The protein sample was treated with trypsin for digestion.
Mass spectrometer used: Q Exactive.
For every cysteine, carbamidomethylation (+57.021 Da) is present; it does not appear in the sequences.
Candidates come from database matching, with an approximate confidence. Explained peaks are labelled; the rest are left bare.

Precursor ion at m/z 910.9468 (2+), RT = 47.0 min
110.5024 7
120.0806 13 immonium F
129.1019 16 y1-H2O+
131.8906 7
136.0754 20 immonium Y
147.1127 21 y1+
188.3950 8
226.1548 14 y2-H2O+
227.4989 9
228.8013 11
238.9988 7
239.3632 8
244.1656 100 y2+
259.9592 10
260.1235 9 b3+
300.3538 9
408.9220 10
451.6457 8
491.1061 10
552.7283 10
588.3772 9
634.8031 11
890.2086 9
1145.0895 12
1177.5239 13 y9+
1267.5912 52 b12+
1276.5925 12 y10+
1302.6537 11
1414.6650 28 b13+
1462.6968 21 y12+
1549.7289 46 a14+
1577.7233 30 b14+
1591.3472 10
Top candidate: TGTVSVVCLVNDFYPK with a sodium ion in place of a proton (+21.982 Da) (unlocalised), good